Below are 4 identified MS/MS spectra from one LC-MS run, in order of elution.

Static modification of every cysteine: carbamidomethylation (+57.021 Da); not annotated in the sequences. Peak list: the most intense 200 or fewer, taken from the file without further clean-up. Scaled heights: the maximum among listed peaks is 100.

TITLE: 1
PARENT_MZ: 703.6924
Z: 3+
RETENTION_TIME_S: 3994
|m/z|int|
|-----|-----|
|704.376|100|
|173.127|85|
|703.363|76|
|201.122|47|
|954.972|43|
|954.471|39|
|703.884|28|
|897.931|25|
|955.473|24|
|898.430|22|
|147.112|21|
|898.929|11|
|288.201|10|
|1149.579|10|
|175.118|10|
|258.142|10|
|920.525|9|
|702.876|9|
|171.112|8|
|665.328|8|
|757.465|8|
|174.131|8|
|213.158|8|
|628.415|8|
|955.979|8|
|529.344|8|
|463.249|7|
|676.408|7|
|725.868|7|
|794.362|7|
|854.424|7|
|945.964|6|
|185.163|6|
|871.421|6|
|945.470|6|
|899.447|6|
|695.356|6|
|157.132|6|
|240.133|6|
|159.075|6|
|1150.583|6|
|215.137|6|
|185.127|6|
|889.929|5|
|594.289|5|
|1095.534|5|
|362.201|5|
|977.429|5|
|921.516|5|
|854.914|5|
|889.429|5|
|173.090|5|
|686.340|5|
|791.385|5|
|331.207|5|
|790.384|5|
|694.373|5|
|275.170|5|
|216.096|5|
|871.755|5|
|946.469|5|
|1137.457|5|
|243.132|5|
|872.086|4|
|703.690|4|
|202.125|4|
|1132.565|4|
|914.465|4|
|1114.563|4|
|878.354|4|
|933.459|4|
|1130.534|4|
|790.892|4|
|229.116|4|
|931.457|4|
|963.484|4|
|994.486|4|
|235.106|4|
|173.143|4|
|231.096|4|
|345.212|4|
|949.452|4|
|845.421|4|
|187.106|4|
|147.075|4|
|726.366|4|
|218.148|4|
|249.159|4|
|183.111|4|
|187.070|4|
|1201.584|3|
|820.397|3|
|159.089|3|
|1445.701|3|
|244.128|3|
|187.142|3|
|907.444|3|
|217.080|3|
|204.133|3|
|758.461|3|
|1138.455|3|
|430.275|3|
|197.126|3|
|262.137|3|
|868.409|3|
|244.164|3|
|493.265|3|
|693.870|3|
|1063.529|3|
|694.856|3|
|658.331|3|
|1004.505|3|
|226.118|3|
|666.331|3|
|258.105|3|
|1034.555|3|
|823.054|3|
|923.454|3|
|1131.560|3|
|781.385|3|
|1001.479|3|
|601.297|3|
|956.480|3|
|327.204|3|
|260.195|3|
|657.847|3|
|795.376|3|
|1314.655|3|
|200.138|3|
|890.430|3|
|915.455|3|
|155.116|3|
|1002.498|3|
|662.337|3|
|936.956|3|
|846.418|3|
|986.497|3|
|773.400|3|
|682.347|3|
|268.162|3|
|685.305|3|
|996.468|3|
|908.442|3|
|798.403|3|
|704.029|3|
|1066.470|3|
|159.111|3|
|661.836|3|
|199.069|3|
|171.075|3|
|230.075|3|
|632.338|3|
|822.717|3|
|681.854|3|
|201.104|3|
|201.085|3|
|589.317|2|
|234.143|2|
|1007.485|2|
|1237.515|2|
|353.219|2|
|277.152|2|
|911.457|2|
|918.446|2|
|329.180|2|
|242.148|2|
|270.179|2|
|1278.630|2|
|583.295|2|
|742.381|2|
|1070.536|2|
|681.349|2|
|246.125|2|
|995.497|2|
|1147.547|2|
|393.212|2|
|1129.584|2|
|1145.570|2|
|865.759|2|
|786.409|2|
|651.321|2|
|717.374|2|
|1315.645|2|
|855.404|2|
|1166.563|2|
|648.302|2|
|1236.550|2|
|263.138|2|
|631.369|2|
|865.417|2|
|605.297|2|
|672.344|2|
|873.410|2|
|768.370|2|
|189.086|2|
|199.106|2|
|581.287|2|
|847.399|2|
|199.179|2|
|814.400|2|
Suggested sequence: TVLSQEQRATSLEAMTSQK with an M+1 precursor
Chance of being right: 99%
Modified residues: none | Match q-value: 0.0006 | Precursor neutral mass: 2108.055 Da (M+1 peak)
Assignments:
ion	m/z
y1 +K	147.11
y2 +Q	275.17
y3 +S	362.20
y4 +T	463.25
y5 +M	594.29
y6 +A	665.33
y7 +E	794.36
y8 +L	907.44
y9 +S	994.49
y10 +T	1095.53
y11 +A	1166.56
y12²⁺ +R	661.84
y13²⁺ +Q	725.87
y14²⁺ +E	790.38
y15²⁺ +Q	854.42
y16²⁺ +S	897.93
y17²⁺ +L	954.47
b2 +TV	201.12
b6	658.33
b7 +Q	786.41
b10 +RAT	1114.56
b11²⁺ +S	601.30
b12²⁺ +L	657.85
y2-NH3	258.14
y3-NH3²⁺	173.09
y6-NH3	648.30
y8-H2O	889.43
y14-H2O²⁺	781.39
y15-H2O²⁺	845.42
y17-H2O²⁺	945.47
b2-H2O	183.11
b7-H2O	768.37
b15-H2O²⁺	814.40
b16-NH3²⁺	865.42
a2	173.13
int(TS-H2O)	171.08
int(VL-CO)	185.16
int(TS)	189.09
int(EA)	201.09
int(VL)	213.16
int(LE-CO)	215.14
int(SQ)	216.10
int(LE)	243.13
int(QE)	258.11
int(LSQ)	329.18
a2 13C	174.13
b2 13C	202.13
y12²⁺ 13C	662.34
y6 13C	666.33
y13²⁺ 13C	726.37
y14²⁺ 13C	790.89
y8-H2O 13C	890.43
y16²⁺ 13C	898.43
y16²⁺ 13C2	898.93
y8 13C	908.44
y17-H2O²⁺ 13C	945.96
y17-H2O²⁺ 13C2	946.47
y17²⁺ 13C	954.97
y17²⁺ 13C2	955.47
y17²⁺ 13C3	955.98
y9 13C	995.50

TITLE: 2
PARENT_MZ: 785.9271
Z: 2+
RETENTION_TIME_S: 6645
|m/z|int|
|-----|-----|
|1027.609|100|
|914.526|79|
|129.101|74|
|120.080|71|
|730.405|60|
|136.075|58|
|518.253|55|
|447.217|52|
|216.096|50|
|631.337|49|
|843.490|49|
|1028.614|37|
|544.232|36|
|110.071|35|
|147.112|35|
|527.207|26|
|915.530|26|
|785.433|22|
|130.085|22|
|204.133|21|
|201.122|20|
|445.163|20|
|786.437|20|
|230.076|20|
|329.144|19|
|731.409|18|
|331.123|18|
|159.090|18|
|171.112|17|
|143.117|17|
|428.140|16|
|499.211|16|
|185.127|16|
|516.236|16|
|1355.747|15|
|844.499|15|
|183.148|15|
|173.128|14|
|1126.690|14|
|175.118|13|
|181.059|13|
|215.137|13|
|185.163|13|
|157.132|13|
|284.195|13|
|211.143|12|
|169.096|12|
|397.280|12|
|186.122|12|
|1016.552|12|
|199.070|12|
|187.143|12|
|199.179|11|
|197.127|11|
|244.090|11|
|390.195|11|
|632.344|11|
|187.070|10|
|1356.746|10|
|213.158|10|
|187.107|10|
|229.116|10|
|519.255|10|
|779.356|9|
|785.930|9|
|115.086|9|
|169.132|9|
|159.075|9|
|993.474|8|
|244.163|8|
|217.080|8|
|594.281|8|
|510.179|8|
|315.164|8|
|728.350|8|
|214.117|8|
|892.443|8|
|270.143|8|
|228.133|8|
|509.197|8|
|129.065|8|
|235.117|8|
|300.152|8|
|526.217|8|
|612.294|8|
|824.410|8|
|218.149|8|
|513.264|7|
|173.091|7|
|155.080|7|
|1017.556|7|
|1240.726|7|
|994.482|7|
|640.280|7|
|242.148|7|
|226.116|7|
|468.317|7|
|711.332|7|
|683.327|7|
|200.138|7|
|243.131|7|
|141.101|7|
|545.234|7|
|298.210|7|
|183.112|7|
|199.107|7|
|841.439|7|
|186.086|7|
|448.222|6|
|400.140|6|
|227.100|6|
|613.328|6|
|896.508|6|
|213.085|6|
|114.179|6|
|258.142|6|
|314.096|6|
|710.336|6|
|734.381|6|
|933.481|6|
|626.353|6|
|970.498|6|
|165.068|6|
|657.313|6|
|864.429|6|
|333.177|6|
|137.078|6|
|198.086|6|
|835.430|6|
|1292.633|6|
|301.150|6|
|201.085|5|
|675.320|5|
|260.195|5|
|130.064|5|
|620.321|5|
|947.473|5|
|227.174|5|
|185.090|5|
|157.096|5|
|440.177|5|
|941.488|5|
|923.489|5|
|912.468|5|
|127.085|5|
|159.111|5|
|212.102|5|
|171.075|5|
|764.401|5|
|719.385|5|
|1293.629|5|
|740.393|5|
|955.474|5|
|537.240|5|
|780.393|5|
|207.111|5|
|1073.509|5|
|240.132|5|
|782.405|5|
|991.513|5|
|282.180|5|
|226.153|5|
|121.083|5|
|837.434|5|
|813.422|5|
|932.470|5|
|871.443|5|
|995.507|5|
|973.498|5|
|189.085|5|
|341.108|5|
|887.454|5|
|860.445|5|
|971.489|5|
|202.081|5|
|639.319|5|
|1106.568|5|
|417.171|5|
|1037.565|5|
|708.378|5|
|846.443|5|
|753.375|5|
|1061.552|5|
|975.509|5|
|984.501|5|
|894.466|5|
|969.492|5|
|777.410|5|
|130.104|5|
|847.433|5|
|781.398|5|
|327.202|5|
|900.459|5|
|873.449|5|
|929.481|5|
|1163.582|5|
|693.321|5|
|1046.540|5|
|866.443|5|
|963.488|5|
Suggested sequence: SQN[+0.9840]NVLAIVLAGGEGK
Chance of being right: 95%
Modified residues: deamidation on N3 | Precursor error: +2.2 ppm | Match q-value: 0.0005 | Precursor neutral mass: 1569.840 Da
Assignments:
ion	m/z
y1 +K	147.11
y2 +G	204.13
y3 +E	333.18
y4 +G	390.20
y5 +G	447.22
y6 +A	518.25
y7 +L	631.34
y8 +V	730.41
y9 +I	843.49
y10 +A	914.53
y11 +L	1027.61
y13 +NV	1240.73
y14 +N[+0.9840]	1355.75
b2 +SQ	216.10
b3 +N[+0.9840]	331.12
b4 +N	445.16
b5 +V	544.23
b6 +L	657.31
b7 +A	728.35
b8 +I	841.44
y1-H2O	129.10
y1-NH3	130.09
y2-H2O	186.12
y2-NH3	187.11
y3-H2O	315.16
y7-H2O	613.33
y10-H2O	896.51
b2-H2O	198.09
b2-NH3	199.07
b3-NH3	314.10
b4-NH3	428.14
b5-H2O	526.22
b5-NH3	527.21
b7-H2O	710.34
b7-NH3	711.33
b8-NH3	824.41
a4	417.17
a5	516.24
p-NH3²⁺	777.41
int(AG)	129.07
int(LA-CO)	157.13
int(GE-CO)	159.08
int(LA)	185.13
int(VL-CO)	185.16
int(AGG)	186.09
int(GE)	187.07
int(N[+0.9840]N-CO)	202.08
int(VL)	213.16
int(NV)	214.12
int(N[+0.9840]N)	230.08
int(LAG)	242.15
int(QN[+0.9840])	244.09
int(VLA)	284.20
int(LAI)	298.21
int(NVL)	327.20
int(N[+0.9840]NV)	329.14
int(VLAI)	397.28
y1-H2O 13C	130.10
y5 13C	448.22
y6 13C	519.26
b5 13C	545.23
y7 13C	632.34
y8 13C	731.41
y9 13C	844.50
y10 13C	915.53
y11 13C	1028.61
y14 13C	1356.75

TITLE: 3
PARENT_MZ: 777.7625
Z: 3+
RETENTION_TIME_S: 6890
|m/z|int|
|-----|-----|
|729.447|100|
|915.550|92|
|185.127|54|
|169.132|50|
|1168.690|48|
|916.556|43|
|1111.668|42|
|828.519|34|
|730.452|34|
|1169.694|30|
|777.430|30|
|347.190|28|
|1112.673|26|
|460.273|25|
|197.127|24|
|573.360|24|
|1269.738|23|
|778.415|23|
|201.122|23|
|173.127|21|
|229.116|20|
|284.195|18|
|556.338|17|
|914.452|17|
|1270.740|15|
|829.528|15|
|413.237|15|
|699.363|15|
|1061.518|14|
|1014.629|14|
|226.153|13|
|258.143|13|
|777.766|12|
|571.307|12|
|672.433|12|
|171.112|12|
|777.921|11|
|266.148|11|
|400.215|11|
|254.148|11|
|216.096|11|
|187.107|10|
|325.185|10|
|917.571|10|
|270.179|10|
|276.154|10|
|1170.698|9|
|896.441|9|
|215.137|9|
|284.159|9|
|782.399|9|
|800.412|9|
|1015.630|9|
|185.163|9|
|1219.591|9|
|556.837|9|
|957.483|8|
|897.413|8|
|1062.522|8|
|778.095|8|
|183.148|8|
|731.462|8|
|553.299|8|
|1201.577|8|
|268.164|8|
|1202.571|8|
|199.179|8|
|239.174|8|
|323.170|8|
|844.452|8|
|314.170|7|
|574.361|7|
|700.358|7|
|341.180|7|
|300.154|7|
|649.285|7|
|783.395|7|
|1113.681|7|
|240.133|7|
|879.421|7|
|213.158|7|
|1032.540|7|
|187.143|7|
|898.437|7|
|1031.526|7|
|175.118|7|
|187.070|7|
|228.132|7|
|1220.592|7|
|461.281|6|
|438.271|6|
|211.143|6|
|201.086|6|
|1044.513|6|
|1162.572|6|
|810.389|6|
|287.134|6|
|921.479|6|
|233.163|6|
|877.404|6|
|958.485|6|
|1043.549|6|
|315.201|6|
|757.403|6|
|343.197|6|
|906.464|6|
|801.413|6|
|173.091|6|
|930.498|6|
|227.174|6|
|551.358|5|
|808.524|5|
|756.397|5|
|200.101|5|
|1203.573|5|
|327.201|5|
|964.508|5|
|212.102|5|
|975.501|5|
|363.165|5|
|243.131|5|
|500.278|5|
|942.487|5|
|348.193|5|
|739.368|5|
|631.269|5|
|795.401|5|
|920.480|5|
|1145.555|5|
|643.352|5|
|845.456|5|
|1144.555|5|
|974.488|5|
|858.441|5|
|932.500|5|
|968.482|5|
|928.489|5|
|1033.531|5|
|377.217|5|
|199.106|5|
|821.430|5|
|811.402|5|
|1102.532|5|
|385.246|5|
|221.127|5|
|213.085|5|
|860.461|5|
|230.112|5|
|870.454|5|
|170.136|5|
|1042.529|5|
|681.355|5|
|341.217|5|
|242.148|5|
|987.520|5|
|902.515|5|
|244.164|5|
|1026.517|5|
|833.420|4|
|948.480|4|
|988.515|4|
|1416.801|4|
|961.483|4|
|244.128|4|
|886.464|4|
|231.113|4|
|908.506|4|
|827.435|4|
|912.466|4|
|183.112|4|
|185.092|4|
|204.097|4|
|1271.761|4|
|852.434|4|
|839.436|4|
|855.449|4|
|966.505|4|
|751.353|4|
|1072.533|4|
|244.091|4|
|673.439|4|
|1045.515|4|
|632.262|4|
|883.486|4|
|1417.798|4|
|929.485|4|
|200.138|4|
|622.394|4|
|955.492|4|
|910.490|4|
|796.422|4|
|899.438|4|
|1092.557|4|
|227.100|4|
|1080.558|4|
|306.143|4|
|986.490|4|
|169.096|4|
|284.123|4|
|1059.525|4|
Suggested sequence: LAVESAQTNFTGPVSVGVLLAEK with an M+1 precursor
Chance of being right: 99%
Modified residues: none | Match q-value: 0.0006 | Precursor neutral mass: 2330.266 Da (M+1 peak)
Assignments:
ion	m/z
y2 +EK	276.15
y3 +A	347.19
y4 +L	460.27
y5 +L	573.36
y6 +V	672.43
y7 +G	729.45
y8 +V	828.52
y9 +S	915.55
y10 +V	1014.63
y11 +P	1111.67
y11²⁺	556.34
y12 +G	1168.69
y13 +T	1269.74
y14 +F	1416.80
b2 +LA	185.13
b3 +V	284.20
b4 +E	413.24
b5 +S	500.28
b6 +A	571.31
b7 +Q	699.36
b8 +T	800.41
b9 +N	914.45
b10 +F	1061.52
b11 +T	1162.57
b12 +G	1219.59
y2-H2O	258.14
y15-NH3²⁺	757.40
b6-H2O	553.30
b7-H2O	681.36
b8-H2O	782.40
b9-H2O	896.44
b11-H2O	1144.56
b11-NH3	1145.56
b12-H2O	1201.58
a4	385.25
a9	886.46
a10	1033.53
int(VS-H2O)	169.10
int(PV-CO)	169.13
int(AV)	171.11
int(AE-CO)	173.09
int(VL-CO)	185.16
int(VS)	187.11
int(PV)	197.13
int(LL-CO)	199.18
int(AQ)	200.10
int(AE)	201.09
int(VE-CO)	201.12
int(QT-H2O)	212.10
int(VL)	213.16
int(TN)	216.10
int(LL)	227.17
int(VE)	229.12
int(QT)	230.11
int(SVG)	244.13
int(GPV)	254.15
int(PVS-H2O)	266.15
int(GVL)	270.18
int(PVS)	284.16
int(SAQ)	287.13
int(AVE)	300.15
int(FTG)	306.14
int(LAE)	314.17
int(GPVS)	341.18
int(VSVG)	343.20
int(TNF)	363.17
int(PV-CO) 13C	170.14
y3 13C	348.19
y4 13C	461.28
y11²⁺ 13C	556.84
y5 13C	574.36
y6 13C	673.44
y7 13C	730.45
y7 13C2	731.46
b8 13C	801.41
y8 13C	829.53
y9 13C	916.56
y10 13C	1015.63
b10 13C	1062.52
y11 13C	1112.67
y11 13C2	1113.68
y12 13C	1169.69
y12 13C2	1170.70
b12-H2O 13C	1202.57
b12-H2O 13C2	1203.57
b12 13C	1220.59
y13 13C	1270.74
y14 13C	1417.80

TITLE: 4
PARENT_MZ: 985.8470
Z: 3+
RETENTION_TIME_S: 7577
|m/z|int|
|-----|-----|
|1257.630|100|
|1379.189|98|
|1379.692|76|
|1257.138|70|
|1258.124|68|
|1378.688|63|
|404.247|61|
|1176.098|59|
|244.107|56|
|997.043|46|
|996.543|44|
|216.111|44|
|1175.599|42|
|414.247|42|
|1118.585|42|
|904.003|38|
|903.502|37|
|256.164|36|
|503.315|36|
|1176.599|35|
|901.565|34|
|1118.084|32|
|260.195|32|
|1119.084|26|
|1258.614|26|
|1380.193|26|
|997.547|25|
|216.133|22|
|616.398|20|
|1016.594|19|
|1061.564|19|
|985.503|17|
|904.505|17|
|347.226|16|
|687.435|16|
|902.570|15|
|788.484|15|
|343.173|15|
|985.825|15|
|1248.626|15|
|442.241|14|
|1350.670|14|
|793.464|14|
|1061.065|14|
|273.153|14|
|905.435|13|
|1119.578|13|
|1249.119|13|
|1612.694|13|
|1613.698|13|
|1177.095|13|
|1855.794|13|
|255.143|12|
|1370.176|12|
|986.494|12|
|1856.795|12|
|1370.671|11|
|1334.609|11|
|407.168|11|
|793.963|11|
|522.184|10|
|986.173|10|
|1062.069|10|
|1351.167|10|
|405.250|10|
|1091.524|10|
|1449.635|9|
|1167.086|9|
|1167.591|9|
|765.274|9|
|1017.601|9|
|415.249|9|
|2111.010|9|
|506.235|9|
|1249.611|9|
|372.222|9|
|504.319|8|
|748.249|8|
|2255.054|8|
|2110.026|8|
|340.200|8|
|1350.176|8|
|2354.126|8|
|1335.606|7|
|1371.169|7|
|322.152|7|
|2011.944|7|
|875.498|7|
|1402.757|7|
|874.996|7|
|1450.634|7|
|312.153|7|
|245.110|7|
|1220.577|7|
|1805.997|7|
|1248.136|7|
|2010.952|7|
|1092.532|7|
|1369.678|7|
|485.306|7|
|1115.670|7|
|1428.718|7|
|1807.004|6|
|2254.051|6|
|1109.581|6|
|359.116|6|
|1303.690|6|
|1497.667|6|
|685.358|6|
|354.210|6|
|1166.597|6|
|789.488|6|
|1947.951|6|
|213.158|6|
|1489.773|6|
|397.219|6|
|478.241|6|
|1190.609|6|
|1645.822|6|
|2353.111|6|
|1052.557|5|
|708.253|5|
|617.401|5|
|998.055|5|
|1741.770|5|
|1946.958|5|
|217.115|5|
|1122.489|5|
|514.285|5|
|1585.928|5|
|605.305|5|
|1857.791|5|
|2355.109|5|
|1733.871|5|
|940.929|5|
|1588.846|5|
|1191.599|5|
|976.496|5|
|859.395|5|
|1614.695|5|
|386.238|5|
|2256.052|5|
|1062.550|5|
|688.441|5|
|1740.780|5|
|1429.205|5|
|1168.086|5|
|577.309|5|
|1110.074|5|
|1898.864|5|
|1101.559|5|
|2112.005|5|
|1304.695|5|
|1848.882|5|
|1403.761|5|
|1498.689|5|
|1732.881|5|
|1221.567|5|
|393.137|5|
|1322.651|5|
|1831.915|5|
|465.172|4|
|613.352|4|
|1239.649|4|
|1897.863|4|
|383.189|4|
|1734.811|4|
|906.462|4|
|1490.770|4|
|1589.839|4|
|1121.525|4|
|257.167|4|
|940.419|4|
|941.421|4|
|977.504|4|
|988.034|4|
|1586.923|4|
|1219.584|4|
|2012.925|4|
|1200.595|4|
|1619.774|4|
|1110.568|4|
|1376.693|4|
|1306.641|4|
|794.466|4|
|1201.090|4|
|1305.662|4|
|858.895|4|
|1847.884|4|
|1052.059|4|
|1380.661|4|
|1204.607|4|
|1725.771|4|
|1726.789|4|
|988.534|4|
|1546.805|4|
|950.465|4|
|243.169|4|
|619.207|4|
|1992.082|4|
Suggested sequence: VVGWYDNEWGYSNRLVDLTALVGSKL with an M+1 precursor
Chance of being right: 90%
Modified residues: none | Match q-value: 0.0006 | Precursor neutral mass: 2954.519 Da (M+1 peak)
Assignments:
ion	m/z
y2 +KL	260.20
y3 +S	347.23
y4 +G	404.25
y5 +V	503.32
y6 +L	616.40
y7 +A	687.44
y8 +T	788.48
y9 +L	901.57
y10 +D	1016.59
y11 +V	1115.67
y15	1585.93
y15²⁺	793.46
y16²⁺ +Y	875.00
y17 +G	1806.00
y17²⁺	903.50
y18 +W	1992.08
y18²⁺	996.54
y19²⁺ +E	1061.07
y20²⁺ +N	1118.08
y21²⁺ +D	1175.60
y22²⁺ +Y	1257.14
y23²⁺ +W	1350.18
y24²⁺ +G	1378.69
b3 +VVG	256.16
b4 +W	442.24
b5 +Y	605.31
y2-NH3	243.17
y4-H2O	386.24
y5-H2O	485.31
y18-NH3²⁺	988.03
y19-H2O²⁺	1052.06
y20-NH3²⁺	1109.58
y21-H2O²⁺	1166.60
y21-NH3²⁺	1167.09
y22-H2O²⁺	1248.14
y22-NH3²⁺	1248.63
y24-H2O²⁺	1369.68
y24-NH3²⁺	1370.18
a4	414.25
a5	577.31
p³⁺	985.50
int(LV)	213.16
int(GW-CO)	216.11
int(SK)	216.13
int(GW)	244.11
int(GSK-H2O)	255.14
int(GSK)	273.15
int(VGW)	343.17
int(DNE)	359.12
int(VGSK)	372.22
int(YDN)	393.14
int(GWY)	407.17
int(WYD)	465.17
int(VGWY)	506.24
int(GW-CO) 13C	217.12
int(GW) 13C	245.11
b3 13C	257.17
y4 13C	405.25
a4 13C	415.25
y5 13C	504.32
y6 13C	617.40
y7 13C	688.44
y8 13C	789.49
y15²⁺ 13C	793.96
y15²⁺ 13C2	794.47
y16²⁺ 13C	875.50
y9 13C	902.57
y17²⁺ 13C	904.00
y17²⁺ 13C2	904.51
y18-NH3²⁺ 13C	988.53
y18²⁺ 13C	997.04
y18²⁺ 13C2	997.55
y18²⁺ 13C3	998.06
y10 13C	1017.60
y19-H2O²⁺ 13C	1052.56
y19²⁺ 13C	1061.56
y19²⁺ 13C2	1062.07
y20-NH3²⁺ 13C	1110.07
y20-NH3²⁺ 13C2	1110.57
y20²⁺ 13C	1118.59
y20²⁺ 13C2	1119.08
y20²⁺ 13C3	1119.58
y21-NH3²⁺ 13C	1167.59
y21-NH3²⁺ 13C2	1168.09
y21²⁺ 13C	1176.10
y21²⁺ 13C2	1176.60
y21²⁺ 13C3	1177.10
y22-NH3²⁺ 13C	1249.12
y22-NH3²⁺ 13C2	1249.61
y22²⁺ 13C	1257.63
y22²⁺ 13C2	1258.12
y23²⁺ 13C	1350.67
y23²⁺ 13C2	1351.17
y24-NH3²⁺ 13C	1370.67
y24-NH3²⁺ 13C2	1371.17
y24²⁺ 13C	1379.19
y24²⁺ 13C2	1379.69
y24²⁺ 13C3	1380.19
y15 13C	1586.92
y17 13C	1807.00

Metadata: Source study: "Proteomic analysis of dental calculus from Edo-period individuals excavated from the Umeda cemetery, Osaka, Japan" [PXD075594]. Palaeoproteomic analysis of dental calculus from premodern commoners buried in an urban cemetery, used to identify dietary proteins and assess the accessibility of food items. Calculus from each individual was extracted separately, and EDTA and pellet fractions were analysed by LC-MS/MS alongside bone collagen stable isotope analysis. The digestion used trypsin. Instrument: Q Exactive Plus; fragmentation: HCD.